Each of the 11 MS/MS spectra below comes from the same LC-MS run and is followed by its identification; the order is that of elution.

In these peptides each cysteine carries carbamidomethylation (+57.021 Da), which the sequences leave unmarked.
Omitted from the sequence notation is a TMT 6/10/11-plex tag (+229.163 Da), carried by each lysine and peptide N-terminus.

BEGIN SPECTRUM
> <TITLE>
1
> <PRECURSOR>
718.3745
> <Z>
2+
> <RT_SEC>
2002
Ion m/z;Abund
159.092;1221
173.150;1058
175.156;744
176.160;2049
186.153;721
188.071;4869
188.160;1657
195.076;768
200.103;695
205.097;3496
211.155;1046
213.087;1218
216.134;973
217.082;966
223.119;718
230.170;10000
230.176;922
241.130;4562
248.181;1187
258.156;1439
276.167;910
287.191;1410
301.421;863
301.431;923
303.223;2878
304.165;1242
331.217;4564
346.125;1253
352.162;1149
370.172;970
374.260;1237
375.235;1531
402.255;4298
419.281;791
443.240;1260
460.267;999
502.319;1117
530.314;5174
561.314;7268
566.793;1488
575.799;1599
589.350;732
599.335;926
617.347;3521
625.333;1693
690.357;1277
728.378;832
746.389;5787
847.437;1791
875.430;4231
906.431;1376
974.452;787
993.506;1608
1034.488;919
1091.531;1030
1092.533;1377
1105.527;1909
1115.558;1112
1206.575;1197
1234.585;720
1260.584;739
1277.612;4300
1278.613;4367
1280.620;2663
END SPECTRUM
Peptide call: TAQSEETRVW
How sure: 0.99
Measured neutral mass: 1434.734 Da
Ions assigned: 159.09 (imm(W)) | 200.10 (int. AQ) | 205.10 (y1) | 217.08 (int. SE) | 230.17 (intact tag) | 258.16 (int. TR) | 303.22 (a1) | 304.17 (y2) | 331.22 (b1) | 346.13 (int. SEE) | 374.26 (a2) | 402.26 (b2) | 443.24 (y3-NH3) | 460.27 (y3) | 502.32 (a3) | 530.31 (b3) | 561.31 (y4) | 566.79 (b8^2+) | 589.35 (a4) | 599.34 (b4-H2O) | 617.35 (b4) | 690.36 (y5) | 728.38 (b5-H2O) | 746.39 (b5) | 847.44 (a6) | 875.43 (b6) | 906.43 (y7) | 1034.49 (y8) | 1105.53 (y9) | 1115.56 (b8-NH3)

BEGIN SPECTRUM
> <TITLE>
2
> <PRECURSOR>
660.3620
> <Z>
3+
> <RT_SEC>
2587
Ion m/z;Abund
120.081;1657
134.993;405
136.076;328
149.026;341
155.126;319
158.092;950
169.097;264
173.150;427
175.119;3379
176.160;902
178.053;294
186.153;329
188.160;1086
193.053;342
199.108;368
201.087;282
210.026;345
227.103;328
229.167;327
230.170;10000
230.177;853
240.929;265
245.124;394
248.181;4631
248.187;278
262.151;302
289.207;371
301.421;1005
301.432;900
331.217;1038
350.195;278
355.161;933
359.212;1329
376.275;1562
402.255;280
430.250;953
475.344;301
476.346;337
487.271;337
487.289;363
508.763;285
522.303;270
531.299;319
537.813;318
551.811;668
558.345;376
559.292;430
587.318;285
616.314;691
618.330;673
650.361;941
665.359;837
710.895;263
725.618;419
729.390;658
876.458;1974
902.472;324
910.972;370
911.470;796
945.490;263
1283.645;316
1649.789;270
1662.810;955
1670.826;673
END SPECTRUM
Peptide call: EAEGKEPEQFLSR via the M+1 peak
How sure: 0.99
Measured neutral mass: 1978.064 Da (M+1 peak)
Ions assigned: 120.08 (imm(F)) | 158.09 (y1-NH3) | 175.12 (y1) | 230.17 (intact tag) | 245.12 (y2-NH3) | 262.15 (y2) | 331.22 (a1) | 355.16 (int. PEQ) | 359.21 (b1) | 402.26 (a2) | 430.25 (b2) | 487.29 (b5^2+) | 522.30 (y4) | 531.30 (a3) | 551.81 (b6^2+) | 559.29 (b3) | 616.31 (b4) | 650.36 (y5) | 876.46 (y7) | 902.47 (b12^2+)

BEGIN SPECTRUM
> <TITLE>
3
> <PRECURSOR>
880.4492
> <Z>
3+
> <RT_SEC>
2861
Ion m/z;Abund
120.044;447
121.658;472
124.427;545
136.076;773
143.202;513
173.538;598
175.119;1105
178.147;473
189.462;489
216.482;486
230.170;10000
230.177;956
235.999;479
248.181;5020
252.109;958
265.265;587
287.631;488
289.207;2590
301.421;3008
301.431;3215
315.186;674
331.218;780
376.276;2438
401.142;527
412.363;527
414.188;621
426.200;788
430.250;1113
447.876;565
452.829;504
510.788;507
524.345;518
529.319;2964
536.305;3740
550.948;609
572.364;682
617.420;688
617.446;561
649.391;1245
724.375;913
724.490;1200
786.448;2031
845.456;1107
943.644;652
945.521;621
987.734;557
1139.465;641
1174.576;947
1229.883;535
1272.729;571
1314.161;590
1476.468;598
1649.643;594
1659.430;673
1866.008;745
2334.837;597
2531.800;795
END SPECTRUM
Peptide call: EAVSTQVDDLANHNEHLCK via the M+1 peak
How sure: 0.85
Measured neutral mass: 2638.326 Da (M+1 peak)
Ions assigned: 230.17 (intact tag) | 331.22 (a1) | 376.28 (y1) | 430.25 (b2) | 529.32 (b3) | 536.31 (y2) | 649.39 (y3) | 724.38 (y10-NH3^2+) | 786.45 (y4) | 845.46 (b6) | 1174.58 (b9)

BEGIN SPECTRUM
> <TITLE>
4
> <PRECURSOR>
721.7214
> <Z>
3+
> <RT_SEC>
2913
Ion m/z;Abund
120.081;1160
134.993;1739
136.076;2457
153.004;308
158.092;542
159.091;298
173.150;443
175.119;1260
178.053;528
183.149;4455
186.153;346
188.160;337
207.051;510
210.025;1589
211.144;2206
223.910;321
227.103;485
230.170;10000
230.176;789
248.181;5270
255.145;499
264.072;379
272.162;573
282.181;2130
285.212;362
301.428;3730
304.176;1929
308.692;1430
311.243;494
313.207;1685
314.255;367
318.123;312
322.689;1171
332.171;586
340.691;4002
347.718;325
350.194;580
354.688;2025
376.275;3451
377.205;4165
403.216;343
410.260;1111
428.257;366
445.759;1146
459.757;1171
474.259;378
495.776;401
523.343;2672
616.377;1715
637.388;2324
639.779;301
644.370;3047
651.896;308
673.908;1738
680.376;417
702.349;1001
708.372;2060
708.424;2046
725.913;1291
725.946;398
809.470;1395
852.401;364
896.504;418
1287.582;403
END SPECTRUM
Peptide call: M(ox)PPHPLAYNSTANFK via the M+1 peak
How sure: 0.98
Measured neutral mass: 2162.142 Da (M+1 peak)
Ions assigned: 120.08 (imm(F)) | 136.08 (imm(Y)) | 230.17 (intact tag) | 282.18 (int. PLA) | 332.17 (int. PPH) | 354.69 (b4^2+) | 376.28 (y1) | 377.21 (b1) | 403.22 (b5^2+) | 410.26 (b2-CH4SO) | 459.76 (b6^2+) | 474.26 (b2) | 523.34 (y2) | 637.39 (y3) | 644.37 (b4-CH4SO) | 680.38 (a4) | 708.37 (b4) | 708.42 (y4) | 809.47 (y5) | 896.50 (y6)

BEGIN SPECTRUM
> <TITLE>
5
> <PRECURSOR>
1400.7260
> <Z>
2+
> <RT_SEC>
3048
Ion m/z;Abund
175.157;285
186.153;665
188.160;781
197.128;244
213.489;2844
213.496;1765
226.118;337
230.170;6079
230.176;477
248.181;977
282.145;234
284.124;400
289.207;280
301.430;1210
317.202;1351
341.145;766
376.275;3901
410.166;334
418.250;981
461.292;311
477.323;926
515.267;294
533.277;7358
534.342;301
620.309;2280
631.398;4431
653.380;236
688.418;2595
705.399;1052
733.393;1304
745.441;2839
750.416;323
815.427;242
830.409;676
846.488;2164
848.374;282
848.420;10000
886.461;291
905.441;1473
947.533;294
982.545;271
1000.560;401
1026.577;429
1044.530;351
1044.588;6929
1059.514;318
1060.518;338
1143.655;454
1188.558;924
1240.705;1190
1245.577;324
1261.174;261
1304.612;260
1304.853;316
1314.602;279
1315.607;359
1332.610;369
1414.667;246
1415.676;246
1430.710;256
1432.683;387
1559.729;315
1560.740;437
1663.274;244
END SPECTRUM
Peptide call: STDSLDGPGEGSVQPVPTTGGPGTK via the M+1 peak
How sure: 0.98
Measured neutral mass: 2799.437 Da (M+1 peak)
Ions assigned: 197.13 (int. PV) | 226.12 (int. QP) | 230.17 (intact tag) | 284.12 (int. PGE) | 289.21 (a1) | 317.20 (b1) | 341.15 (int. GPGE) | 376.28 (y1) | 418.25 (b2) | 477.32 (y2) | 515.27 (b3-H2O) | 533.28 (b3) | 534.34 (y3) | 620.31 (b4) | 631.40 (y4) | 688.42 (y5) | 705.40 (a5) | 733.39 (b5) | 745.44 (y6) | 830.41 (b6-H2O) | 846.49 (y7) | 848.42 (b6) | 905.44 (b7) | 947.53 (y8) | 1026.58 (y9-H2O) | 1044.59 (y9) | 1059.51 (b9) | 1060.52 (b9 13C) | 1143.66 (y10) | 1188.56 (b10) | 1240.71 (y11) | 1245.58 (b11) | 1304.61 (a12) | 1314.60 (b12-H2O) | 1315.61 (b12-H2O 13C) | 1332.61 (b12) | 1559.73 (b14) | 1560.74 (b14 13C)

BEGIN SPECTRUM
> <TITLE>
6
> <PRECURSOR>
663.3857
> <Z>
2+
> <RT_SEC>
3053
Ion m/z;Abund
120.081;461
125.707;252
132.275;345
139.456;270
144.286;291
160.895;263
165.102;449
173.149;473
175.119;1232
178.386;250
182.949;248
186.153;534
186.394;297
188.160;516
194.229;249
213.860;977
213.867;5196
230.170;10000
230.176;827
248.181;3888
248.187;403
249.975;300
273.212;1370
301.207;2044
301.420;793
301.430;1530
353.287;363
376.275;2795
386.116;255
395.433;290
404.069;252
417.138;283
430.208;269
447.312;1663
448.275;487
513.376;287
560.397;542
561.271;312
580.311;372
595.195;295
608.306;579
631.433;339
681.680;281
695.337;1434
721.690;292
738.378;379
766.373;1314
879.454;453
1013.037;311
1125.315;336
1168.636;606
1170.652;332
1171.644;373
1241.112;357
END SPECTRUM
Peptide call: AFCSALAK
How sure: 0.90
Measured neutral mass: 1324.757 Da
Ions assigned: 120.08 (imm(F)) | 230.17 (intact tag) | 273.21 (a1) | 301.21 (b1) | 376.28 (y1) | 447.31 (y2) | 448.28 (b2) | 560.40 (y3) | 580.31 (a3) | 608.31 (b3) | 631.43 (y4) | 695.34 (b4) | 738.38 (a5) | 766.37 (b5) | 879.45 (b6)

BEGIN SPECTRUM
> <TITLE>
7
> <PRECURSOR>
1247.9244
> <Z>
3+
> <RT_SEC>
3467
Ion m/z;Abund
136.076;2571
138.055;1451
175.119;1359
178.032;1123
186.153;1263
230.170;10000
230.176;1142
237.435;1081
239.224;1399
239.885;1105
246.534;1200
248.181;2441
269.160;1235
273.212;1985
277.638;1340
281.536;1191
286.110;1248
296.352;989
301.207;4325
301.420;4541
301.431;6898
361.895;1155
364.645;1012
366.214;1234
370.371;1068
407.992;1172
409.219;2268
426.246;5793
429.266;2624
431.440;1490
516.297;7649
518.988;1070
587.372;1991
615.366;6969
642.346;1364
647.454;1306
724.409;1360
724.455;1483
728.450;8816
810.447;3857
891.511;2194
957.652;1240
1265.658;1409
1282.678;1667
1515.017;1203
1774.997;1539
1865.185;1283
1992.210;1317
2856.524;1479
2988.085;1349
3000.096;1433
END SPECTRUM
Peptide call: AQSVLYQSDLDESESCTAEDGATSRPLSSPPGR via the M+2 peak
How sure: 0.85
Measured neutral mass: 3740.751 Da (M+2 peak)
Ions assigned: 136.08 (imm(Y)) | 175.12 (y1) | 230.17 (intact tag) | 273.21 (a1) | 301.21 (b1) | 409.22 (y4-NH3) | 426.25 (y4) | 429.27 (b2) | 516.30 (b3) | 587.37 (a4) | 615.37 (b4) | 728.45 (b5) | 810.45 (y8) | 891.51 (b6) | 1265.66 (y13-NH3) | 1282.68 (y13)

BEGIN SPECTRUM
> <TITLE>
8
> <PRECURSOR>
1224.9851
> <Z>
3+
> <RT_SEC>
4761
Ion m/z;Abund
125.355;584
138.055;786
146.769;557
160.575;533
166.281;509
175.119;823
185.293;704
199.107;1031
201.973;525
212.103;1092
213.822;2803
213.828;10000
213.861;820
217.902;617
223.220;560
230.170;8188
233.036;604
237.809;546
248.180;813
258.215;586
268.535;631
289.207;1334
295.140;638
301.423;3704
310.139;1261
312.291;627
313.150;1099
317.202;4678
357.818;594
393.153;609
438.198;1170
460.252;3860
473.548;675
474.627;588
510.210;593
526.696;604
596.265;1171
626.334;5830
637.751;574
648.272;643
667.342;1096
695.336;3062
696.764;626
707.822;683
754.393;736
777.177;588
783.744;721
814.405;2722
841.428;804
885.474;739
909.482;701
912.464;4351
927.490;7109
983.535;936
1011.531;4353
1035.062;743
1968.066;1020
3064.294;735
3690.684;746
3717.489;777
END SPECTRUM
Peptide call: SPPDQSAVPNTPPSTPVKLEEDLPQEPTSR via the M+1 peak
How sure: 0.85
Measured neutral mass: 3671.933 Da (M+1 peak)
Ions assigned: 175.12 (y1) | 230.17 (intact tag) | 289.21 (a1) | 295.14 (int. PNT-H2O) | 310.14 (int. PPD) | 313.15 (int. PNT) | 317.20 (b1) | 438.20 (int. PPDQ) | 460.25 (y4) | 596.27 (int. PPDQSA) | 626.33 (b4) | 754.39 (b5) | 814.41 (y7) | 841.43 (b6) | 909.48 (y8-H2O) | 912.46 (b7) | 927.49 (y8) | 983.54 (a8) | 1011.53 (b8)

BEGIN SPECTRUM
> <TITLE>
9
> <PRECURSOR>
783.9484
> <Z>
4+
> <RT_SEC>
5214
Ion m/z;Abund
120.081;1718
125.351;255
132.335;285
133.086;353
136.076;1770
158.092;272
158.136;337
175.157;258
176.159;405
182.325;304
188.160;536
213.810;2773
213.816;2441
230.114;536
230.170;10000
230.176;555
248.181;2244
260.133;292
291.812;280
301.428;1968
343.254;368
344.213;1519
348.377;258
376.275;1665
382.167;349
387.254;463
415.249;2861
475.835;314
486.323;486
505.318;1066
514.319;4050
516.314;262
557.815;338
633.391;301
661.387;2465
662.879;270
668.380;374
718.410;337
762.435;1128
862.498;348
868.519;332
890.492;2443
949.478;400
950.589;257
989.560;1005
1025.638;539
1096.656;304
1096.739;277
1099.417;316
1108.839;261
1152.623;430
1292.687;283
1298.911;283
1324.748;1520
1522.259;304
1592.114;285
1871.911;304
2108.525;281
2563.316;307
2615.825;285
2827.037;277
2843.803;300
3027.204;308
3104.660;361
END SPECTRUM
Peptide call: NAVFTQVYEGLKPSDKYEK
How sure: 0.99
Measured neutral mass: 3131.764 Da
Ions assigned: 120.08 (imm(F)) | 136.08 (imm(Y)) | 230.11 (int. TQ) | 230.17 (intact tag) | 344.21 (b1) | 376.28 (y1) | 387.25 (a2) | 415.25 (b2) | 486.32 (a3) | 505.32 (y2) | 514.32 (b3) | 633.39 (a4) | 661.39 (b4) | 662.88 (y7^2+) | 668.38 (y3) | 762.44 (b5) | 862.50 (a6) | 890.49 (b6) | 949.48 (int. PSDKYE) | 989.56 (b7) | 1025.64 (y4) | 1152.62 (b8) | 1324.75 (y7)

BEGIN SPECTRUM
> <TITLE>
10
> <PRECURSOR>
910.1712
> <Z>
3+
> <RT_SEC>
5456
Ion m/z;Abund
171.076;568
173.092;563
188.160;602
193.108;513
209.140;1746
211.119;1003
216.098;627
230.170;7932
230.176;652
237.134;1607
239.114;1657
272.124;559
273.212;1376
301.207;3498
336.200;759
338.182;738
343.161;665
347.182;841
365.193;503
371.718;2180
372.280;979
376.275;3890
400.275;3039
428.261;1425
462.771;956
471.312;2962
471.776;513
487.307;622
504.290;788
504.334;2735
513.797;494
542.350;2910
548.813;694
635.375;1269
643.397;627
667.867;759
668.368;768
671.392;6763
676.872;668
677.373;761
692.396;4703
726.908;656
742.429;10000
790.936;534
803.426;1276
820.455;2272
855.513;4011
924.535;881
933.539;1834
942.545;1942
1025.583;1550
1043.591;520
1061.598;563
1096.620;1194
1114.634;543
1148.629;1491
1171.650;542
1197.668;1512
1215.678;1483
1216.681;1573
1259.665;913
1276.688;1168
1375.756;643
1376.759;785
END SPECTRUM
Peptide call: AVAAEALSTATHVQSQLQGMQK via the M+1 peak
How sure: 0.99
Measured neutral mass: 2727.492 Da (M+1 peak)
Ions assigned: 173.09 (int. TA) | 209.14 (int. HV-CO) | 211.12 (int. TH-CO) | 216.10 (int. QS) | 230.17 (intact tag) | 237.13 (int. HV) | 239.11 (int. TH) | 272.12 (int. AAE) | 273.21 (a1) | 301.21 (b1) | 338.18 (int. THV) | 343.16 (int. AAEA) | 365.19 (int. HVQ) | 372.28 (a2) | 376.28 (y1) | 400.28 (b2) | 471.31 (b3) | 487.31 (y2-NH3) | 504.33 (y2) | 542.35 (b4) | 635.38 (y3) | 643.40 (a5) | 667.87 (b12-H2O^2+) | 668.37 (b12-H2O^2+ 13C) | 671.39 (b5) | 676.87 (b12^2+) | 677.37 (b12^2+ 13C) | 692.40 (y4) | 742.43 (b6) | 803.43 (y5-NH3) | 820.46 (y5) | 855.51 (b7) | 924.54 (b8-H2O) | 933.54 (y6) | 942.55 (b8) | 1025.58 (b9-H2O) | 1043.59 (b9) | 1061.60 (y7) | 1096.62 (b10-H2O) | 1114.63 (b10) | 1148.63 (y8) | 1197.67 (b11-H2O) | 1215.68 (b11) | 1216.68 (b11 13C) | 1259.67 (y9-NH3) | 1276.69 (y9) | 1375.76 (y10) | 1376.76 (y10 13C)

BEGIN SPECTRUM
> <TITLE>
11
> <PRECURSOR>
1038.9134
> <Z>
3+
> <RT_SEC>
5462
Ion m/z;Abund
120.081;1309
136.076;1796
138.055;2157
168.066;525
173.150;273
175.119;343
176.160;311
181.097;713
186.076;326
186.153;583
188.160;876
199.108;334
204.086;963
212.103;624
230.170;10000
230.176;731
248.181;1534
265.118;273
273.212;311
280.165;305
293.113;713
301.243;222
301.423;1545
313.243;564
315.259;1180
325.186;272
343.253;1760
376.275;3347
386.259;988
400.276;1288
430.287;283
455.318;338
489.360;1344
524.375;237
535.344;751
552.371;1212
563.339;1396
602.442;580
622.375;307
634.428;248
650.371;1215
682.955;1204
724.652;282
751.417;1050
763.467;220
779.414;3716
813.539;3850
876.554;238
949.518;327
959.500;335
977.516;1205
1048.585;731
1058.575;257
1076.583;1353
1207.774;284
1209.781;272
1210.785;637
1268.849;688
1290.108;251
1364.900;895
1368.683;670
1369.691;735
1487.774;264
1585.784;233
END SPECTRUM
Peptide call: LGYSEPTVYEFSM(ox)PPKPNIIK via the M+1 peak
How sure: 0.99
Measured neutral mass: 3113.718 Da (M+1 peak)
Ions assigned: 120.08 (imm(F)) | 136.08 (imm(Y)) | 181.10 (int. PT-H2O) | 199.11 (int. PT) | 212.10 (int. PN) | 230.17 (intact tag) | 265.12 (int. YE-CO) | 293.11 (int. YE) | 315.26 (a1) | 325.19 (int. PNI) | 343.25 (b1) | 376.28 (y1) | 400.28 (b2) | 455.32 (int. PK) | 489.36 (y2) | 535.34 (a3) | 552.37 (int. PPK) | 563.34 (b3) | 602.44 (y3) | 622.38 (a4) | 634.43 (y7^2+) | 650.37 (b4) | 682.96 (y8^2+) | 751.42 (a5) | 763.47 (int. PPKPN) | 779.41 (b5) | 813.54 (y5) | 876.55 (int. PPKPNI) | 949.52 (a7) | 959.50 (b7-H2O) | 977.52 (b7) | 1048.59 (a8) | 1058.58 (b8-H2O) | 1076.58 (b8) | 1364.90 (y8) | 1368.68 (b10) | 1369.69 (b10 13C)

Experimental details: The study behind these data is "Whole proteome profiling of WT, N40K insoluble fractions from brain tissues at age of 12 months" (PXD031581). The analysed material came from Mus musculus. Insoluble proteome of hippocampus from 12-month-old wild-type and N40K transgenic mice (splicing-related Alzheimer's disease model) was profiled to find protein changes in insoluble fractions. Samples were TMT-multiplexed and fractionated by basic pH reverse-phase chromatography before LC-MS/MS. Recorded for this sample: run type: fraction series; material: hippocampus; time: 12 months of age; extract: RIPA-insoluble fraction (8 M urea, 2% SDS); tmt mix: wild type and N40K transgenic; fraction: 28. The peptides come from proteins digested with trypsin. The instrument in this experiment was Q Exactive HF; ions were fragmented by HCD.